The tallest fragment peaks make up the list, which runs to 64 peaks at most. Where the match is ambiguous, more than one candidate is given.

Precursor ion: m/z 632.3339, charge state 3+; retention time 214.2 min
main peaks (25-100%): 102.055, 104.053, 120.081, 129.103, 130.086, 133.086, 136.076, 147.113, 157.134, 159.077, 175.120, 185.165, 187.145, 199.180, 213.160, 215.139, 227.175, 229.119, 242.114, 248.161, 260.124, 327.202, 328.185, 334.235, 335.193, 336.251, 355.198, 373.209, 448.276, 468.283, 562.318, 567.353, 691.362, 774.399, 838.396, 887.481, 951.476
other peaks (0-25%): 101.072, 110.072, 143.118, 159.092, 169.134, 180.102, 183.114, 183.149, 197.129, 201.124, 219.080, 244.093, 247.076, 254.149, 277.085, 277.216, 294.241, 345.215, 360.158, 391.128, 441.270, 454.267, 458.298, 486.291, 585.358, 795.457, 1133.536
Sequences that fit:
  TGTIIVIDMLM(+15.99)ENISTK (prob. 0.99)
Molecular formula: C81H143N19O28S2 | Mass error: +0.4 ppm | Bond coverage: 13 of 16 | Protein: Tyrosine-protein phosphatase non-receptor type 6 (PTPN6, P29350) | Residues: 460-476 | Observed mass: 1893.980 Da | Residues whose order the peaks leave open: T1-G2, I7-M9
Annotated peaks:
| m/z | ion |
|---|---|
| 147.11 | y1+ |
| 248.16 | y2+ |
| 335.19 | y3+ |
| 448.28 | y4+ |
| 562.32 | y5+ |
| 691.36 | y6+ |
| 838.40 | y7+ |
| 951.48 | y8+ |
| 159.08 | b2+ |
| 260.12 | b3+ |
| 373.21 | b4+ |
| 486.29 | b5+ |
| 585.36 | b6+ |
| 129.10 | y1-H2O+ |
| 130.09 | y1-NH3+ |
| 159.09 | y3-H2O++ |
| 774.40 | y7-CH4SO+ |
| 887.48 | y8-CH4SO+ |
| 242.11 | b3-H2O+ |
| 355.20 | b4-H2O+ |
| 468.28 | b5-H2O+ |
| 567.35 | b6-H2O+ |
| 795.46 | b8-H2O+ |
| 345.22 | a4+ |
| 458.30 | a5+ |
| 328.19 | VID internal |
| 360.16 | IDM internal |
| 391.13 | M(+15.99)EN internal |
| 441.27 | IVID internal |
| 102.06 | Imm-E |
| 104.05 | Imm-M |

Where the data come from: Taxonomy: Homo sapiens. Sample conditions: material: peripheral blood mononuclear cells; treatment: untreated control; extract: nuclear proteins; method: Q Exactive LC-MS/MS. Digestion: trypsin. The peptide ions were fragmented by HCD.